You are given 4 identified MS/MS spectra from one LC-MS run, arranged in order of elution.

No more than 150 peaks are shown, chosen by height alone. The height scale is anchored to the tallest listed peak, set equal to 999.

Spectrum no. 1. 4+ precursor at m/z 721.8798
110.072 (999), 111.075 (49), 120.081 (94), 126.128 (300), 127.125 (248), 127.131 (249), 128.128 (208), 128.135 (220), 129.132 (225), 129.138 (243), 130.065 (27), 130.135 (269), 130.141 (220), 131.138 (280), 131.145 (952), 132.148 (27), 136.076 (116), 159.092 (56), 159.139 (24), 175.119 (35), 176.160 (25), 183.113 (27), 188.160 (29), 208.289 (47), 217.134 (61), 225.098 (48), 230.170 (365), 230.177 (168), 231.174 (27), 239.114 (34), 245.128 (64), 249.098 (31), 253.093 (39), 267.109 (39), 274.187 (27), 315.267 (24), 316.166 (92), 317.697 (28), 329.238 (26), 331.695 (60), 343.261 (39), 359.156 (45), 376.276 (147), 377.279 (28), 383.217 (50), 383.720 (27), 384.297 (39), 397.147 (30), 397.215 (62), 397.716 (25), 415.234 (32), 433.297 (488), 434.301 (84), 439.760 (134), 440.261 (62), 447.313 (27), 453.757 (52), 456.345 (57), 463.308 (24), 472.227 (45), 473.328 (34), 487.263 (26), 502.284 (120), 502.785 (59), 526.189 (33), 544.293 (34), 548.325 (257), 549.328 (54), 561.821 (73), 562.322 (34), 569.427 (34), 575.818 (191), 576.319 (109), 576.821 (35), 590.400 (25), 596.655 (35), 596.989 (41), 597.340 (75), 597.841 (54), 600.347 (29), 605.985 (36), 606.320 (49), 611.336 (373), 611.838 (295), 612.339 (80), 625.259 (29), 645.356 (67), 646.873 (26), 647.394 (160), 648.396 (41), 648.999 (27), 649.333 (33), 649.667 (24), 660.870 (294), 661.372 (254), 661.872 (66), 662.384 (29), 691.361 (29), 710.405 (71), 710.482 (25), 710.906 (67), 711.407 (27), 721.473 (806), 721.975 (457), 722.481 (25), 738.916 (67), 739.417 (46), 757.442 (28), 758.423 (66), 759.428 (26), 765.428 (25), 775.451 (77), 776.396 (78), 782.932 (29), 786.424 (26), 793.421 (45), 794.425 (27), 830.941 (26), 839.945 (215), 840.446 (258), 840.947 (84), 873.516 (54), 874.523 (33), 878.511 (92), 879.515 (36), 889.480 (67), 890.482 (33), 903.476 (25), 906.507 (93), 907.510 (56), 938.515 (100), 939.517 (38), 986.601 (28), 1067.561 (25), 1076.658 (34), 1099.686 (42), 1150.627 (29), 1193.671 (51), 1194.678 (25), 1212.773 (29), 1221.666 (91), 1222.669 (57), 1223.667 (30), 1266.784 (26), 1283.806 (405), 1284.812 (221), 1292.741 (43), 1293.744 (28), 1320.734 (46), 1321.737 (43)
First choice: (tmt)-FREMIPFAVVGSDHEYQVN(deam)GK(tmt) selected as M+2 [90%]
Mods: a TMT 6/10/11-plex tag on the N-terminus, deamidation on N19 and a TMT 6/10/11-plex tag on K21
Species: Homo sapiens
Observed mass: 2883.490 Da (M+2 peak)
Peak annotations: imm. H 110.072, imm. H M+1 111.075, imm. F 120.081, reporter 126.128, reporter 127.125, reporter 127.131, reporter 128.128, reporter 128.135, reporter 129.132, reporter 129.138, reporter 130.135, reporter 130.141, reporter 131.138, reporter 131.145, reporter M+1 132.148, imm. Y 136.076, internal-PF-CO 217.134, internal-DH-CO 225.098, cleaved tag 230.170, cleaved tag M+1 231.174, internal-HE-CO 239.114, internal-PF 245.128, internal-HE-H2O 249.098, internal-DH 253.093, internal-HE 267.109, internal-PFA 316.166, b3++ 331.695, internal-VGSD 359.156, y1 376.276, y1 M+1 377.279, internal-GSDH 397.147, b4++ 397.215, b4++ M+1 397.716, internal-PFAV 415.234, y2 433.297, y2 M+1 434.301, b5++ 453.757, b6++ 502.284, b6++ M+1 502.785, y3 548.325, y3 M+1 549.328, b7++ 575.818, b7++ M+1 576.319, b7++ M+2 576.821, b14+++ 605.985, b14+++ M+1 606.320, b8++ 611.336, b8++ M+1 611.838, b8++ M+2 612.339, b3-NH3 645.356, y4 647.394, y4 M+1 648.396, b15+++ 648.999, b15+++ M+1 649.333, b15+++ M+2 649.667, b9++ 660.870, b9++ M+1 661.372, b9++ M+2 661.872, b3 662.384, b10++ 710.405, b10++ M+1 710.906, b10++ M+2 711.407, b11++ 738.916, b11++ M+1 739.417, y5-NH3 758.423, y5-NH3 M+1 759.428, a4 765.428, y5 775.451, b4-NH3 776.396, b4 793.421, b4 M+1 794.425, b13-H2O++ 830.941, b13++ 839.945, b13++ M+1 840.446, b13++ M+2 840.947, a5 878.511, a5 M+1 879.515, b5-NH3 889.480, b5-NH3 M+1 890.482, b5 906.507, b5 M+1 907.510, y6 938.515, y6 M+1 939.517, y7 1067.561, b7 1150.627, a8 1193.671, a8 M+1 1194.678, b8 1221.666, b8 M+1 1222.669, b8 M+2 1223.667, a9 1292.741, a9 M+1 1293.744, b9 1320.734, b9 M+1 1321.737

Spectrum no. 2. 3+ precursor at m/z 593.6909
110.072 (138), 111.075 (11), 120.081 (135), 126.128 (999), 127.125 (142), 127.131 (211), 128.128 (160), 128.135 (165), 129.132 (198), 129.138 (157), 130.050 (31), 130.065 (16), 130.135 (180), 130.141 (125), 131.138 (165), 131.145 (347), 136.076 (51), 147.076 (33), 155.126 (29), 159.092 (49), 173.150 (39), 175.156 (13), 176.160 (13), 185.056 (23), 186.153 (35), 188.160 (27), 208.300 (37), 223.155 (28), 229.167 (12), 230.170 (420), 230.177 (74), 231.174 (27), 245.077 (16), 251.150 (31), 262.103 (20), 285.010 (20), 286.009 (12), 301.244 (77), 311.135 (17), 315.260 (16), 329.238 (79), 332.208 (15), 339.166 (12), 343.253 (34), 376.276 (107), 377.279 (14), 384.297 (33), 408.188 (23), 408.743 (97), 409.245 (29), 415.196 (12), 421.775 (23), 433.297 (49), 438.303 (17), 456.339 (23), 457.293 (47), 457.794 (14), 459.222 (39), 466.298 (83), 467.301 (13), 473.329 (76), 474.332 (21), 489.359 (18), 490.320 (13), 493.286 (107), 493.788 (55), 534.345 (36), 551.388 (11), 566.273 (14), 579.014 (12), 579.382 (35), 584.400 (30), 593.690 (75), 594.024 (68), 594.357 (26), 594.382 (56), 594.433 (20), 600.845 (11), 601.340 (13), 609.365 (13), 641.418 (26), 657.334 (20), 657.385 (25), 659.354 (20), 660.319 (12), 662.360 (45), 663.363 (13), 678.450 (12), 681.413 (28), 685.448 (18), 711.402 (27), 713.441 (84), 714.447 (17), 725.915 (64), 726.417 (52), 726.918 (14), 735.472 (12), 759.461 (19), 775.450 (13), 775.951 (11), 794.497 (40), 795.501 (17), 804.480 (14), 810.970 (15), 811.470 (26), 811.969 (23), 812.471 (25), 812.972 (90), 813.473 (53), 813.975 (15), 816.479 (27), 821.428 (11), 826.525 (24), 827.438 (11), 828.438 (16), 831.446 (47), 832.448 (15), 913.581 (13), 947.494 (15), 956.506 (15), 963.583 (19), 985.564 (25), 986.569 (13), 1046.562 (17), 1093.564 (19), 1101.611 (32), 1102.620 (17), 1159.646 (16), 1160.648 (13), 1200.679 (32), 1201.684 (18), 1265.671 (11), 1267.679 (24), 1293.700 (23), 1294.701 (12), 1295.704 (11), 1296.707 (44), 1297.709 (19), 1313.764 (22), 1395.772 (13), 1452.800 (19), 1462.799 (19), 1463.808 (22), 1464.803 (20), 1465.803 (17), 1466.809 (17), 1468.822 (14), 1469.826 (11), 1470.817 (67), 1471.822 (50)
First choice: (tmt)-VHLVGIDIFTGK(tmt) and a sodium ion in place of a proton (+21.982 Da), position not fixed by the fragments [90%]
Observed mass: 1778.051 Da
Peak annotations: imm. H 110.072, imm. H M+1 111.075, imm. F 120.081, reporter 126.128, reporter 127.125, reporter 127.131, reporter 128.128, reporter 128.135, reporter 129.132, reporter 129.138, reporter 130.135, reporter 130.141, reporter 131.138, reporter 131.145, cleaved tag 230.170, cleaved tag M+1 231.174, a1 301.244, b1 329.238, y4-H2O++ 332.208, y1 376.276, y1 M+1 377.279, y2 433.297, a2 438.303, b2 466.298, b2 M+1 467.301, b7++ 493.286, b7++ M+1 493.788, y3 534.345, a3 551.388, b3 579.382, prec+++ 593.690, prec+++ M+1 594.024, prec+++ M+2 594.357, y9++ 600.845, y10++ 657.385, b4 678.450, y4 681.413, y11++ 725.915, y11++ M+1 726.417, y11++ M+2 726.918, b5 735.472, y5 794.497, y5 M+1 795.501, b7 985.564, b7 M+1 986.569, y8 1101.611, y8 M+1 1102.620, y9 1200.679, y9 M+1 1201.684, y10 1313.764

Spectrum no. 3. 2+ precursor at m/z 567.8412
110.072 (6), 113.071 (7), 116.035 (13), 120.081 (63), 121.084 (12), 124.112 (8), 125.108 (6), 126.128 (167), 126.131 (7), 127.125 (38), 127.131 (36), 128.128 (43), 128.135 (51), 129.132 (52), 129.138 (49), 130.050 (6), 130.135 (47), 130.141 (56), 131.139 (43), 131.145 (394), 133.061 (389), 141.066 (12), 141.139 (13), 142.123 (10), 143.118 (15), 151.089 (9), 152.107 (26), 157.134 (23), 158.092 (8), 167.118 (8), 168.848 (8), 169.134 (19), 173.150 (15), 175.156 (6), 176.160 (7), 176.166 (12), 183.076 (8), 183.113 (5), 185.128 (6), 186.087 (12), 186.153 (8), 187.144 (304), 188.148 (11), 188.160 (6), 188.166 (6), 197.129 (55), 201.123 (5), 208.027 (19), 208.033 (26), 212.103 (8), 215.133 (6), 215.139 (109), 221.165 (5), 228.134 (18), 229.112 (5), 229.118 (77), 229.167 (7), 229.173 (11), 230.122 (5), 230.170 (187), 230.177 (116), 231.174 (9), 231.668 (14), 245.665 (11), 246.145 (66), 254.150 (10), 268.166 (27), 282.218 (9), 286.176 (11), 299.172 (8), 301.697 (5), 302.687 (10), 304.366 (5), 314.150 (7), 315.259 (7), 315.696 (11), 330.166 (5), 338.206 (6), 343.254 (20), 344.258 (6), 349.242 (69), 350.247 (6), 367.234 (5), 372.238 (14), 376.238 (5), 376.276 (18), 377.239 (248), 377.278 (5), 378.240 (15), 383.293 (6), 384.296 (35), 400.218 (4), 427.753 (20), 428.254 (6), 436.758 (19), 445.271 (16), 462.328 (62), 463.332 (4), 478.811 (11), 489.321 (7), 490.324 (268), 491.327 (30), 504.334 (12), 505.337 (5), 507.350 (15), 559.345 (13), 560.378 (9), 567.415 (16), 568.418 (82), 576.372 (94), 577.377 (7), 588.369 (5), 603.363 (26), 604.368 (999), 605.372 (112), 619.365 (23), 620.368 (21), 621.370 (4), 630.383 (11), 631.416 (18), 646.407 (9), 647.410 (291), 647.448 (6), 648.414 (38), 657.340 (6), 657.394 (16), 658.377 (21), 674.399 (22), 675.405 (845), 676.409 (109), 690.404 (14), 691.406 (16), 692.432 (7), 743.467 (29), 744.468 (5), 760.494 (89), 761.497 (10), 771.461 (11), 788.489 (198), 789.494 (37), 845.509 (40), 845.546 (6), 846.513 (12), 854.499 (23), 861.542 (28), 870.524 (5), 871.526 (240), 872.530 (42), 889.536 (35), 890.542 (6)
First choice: (tmt)-FLNALTLN [99%]
Mods: a TMT 6/10/11-plex tag on the N-terminus
Species: Homo sapiens
Observed mass: 1133.668 Da
Peak annotations: y1-NH3 116.035, imm. F 120.081, imm. F M+1 121.084, reporter 126.128, reporter 126.131, reporter 127.125, reporter 127.131, reporter 128.128, reporter 128.135, reporter 129.132, reporter 129.138, reporter 130.135, reporter 130.141, reporter 131.139, reporter 131.145, y1 133.061, internal-AL-CO 157.134, internal-NA-CO 158.092, internal-AL 185.128, internal-NA 186.087, internal-LT-CO 187.144, internal-LT-CO M+1 188.148, internal-LT-H2O 197.129, internal-LT 215.139, y2-H2O 228.134, y2-NH3 229.118, y2-NH3 M+1 230.122, cleaved tag 230.170, cleaved tag M+1 231.174, y2 246.145, internal-ALT-H2O 268.166, internal-ALT 286.176, internal-LNA 299.172, y3-NH3 330.166, a1 349.242, a1 M+1 350.247, b1 377.239, b1 M+1 378.240, internal-NALT 400.218, a2 462.328, a2 M+1 463.332, b2 490.324, b2 M+1 491.327, a3 576.372, a3 M+1 577.377, b3 604.368, b3 M+1 605.372, a4 647.410, a4 M+1 648.414, b4-H2O 657.394, b4-NH3 658.377, b4 675.405, b4 M+1 676.409, a5 760.494, a5 M+1 761.497, b5-NH3 771.461, b5 788.489, b5 M+1 789.494, a6 861.542, b6-H2O 871.526, b6-H2O M+1 872.530, b6 889.536, b6 M+1 890.542

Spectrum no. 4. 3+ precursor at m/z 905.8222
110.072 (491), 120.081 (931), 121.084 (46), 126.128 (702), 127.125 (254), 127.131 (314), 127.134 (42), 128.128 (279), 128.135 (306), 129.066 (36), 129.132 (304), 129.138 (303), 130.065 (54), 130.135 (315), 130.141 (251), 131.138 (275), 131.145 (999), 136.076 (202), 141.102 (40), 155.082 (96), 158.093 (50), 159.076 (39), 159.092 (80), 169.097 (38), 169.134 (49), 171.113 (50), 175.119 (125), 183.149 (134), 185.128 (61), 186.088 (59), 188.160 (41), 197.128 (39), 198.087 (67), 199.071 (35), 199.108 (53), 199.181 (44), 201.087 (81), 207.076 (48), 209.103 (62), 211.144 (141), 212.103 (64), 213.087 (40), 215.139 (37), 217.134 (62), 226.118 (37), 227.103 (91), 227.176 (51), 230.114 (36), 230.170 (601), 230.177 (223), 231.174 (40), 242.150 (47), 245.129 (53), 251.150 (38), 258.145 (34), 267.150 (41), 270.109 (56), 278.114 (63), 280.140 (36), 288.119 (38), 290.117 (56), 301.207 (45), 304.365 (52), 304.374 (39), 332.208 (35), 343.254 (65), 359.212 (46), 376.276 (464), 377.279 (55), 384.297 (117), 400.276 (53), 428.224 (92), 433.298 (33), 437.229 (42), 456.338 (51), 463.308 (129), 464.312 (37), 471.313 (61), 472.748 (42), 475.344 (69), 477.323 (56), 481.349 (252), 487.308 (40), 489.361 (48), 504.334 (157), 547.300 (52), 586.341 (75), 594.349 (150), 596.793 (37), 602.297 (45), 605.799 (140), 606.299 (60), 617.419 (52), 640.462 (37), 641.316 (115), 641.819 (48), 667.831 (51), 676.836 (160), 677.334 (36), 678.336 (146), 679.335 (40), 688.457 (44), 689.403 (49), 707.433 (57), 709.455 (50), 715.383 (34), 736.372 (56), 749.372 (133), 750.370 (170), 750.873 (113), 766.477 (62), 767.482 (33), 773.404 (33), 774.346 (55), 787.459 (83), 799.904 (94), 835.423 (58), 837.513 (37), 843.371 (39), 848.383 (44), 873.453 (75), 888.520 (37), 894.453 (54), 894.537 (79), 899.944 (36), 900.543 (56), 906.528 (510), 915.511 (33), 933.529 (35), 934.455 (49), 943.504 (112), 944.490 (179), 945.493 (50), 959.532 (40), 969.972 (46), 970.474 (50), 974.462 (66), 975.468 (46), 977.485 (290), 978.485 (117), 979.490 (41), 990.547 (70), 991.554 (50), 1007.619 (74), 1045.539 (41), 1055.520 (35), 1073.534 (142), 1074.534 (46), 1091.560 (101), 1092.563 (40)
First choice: (tmt)-AVAN(deam)ETGAFFFLINGPEIMSK(tmt) [98%]
Mods: a TMT 6/10/11-plex tag on the N-terminus, deamidation on N4 and a TMT 6/10/11-plex tag on K21
Species: Homo sapiens
Observed mass: 2714.445 Da
Peak annotations: imm. F 120.081, imm. F M+1 121.084, reporter 126.128, reporter 127.125, reporter 127.131, reporter 127.134, reporter 128.128, reporter 128.135, reporter 129.132, reporter 129.138, reporter 130.135, reporter 130.141, reporter 131.138, reporter 131.145, internal-TGA-H2O 212.103, internal-TGA 230.114, cleaved tag 230.170, cleaved tag M+1 231.174, internal-ETG-H2O 270.109, internal-ETG 288.119, b1 301.207, y1 376.276, y1 M+1 377.279, b2 400.276, y2 463.308, y2 M+1 464.312, b3 471.313, b4 586.341, y3 594.349, y4 707.433, b5 715.383, b7 873.453, y6-H2O 915.511, y6 933.529, b8 944.490, b8 M+1 945.493, y7 990.547, y7 M+1 991.554, b9 1091.560, b9 M+1 1092.563

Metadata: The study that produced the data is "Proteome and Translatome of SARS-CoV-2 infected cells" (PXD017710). Sample origin: Homo sapiens. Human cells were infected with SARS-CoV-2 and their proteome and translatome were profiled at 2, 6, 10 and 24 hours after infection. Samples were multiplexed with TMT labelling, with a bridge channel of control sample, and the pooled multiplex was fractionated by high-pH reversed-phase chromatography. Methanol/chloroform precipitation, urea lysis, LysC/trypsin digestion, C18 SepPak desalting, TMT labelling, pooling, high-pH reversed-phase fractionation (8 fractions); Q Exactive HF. Sample details: run type: fraction series; material: cells; fraction: 7. Protease for the digest: trypsin. MS instrument: Q Exactive HF | fragmentation: HCD.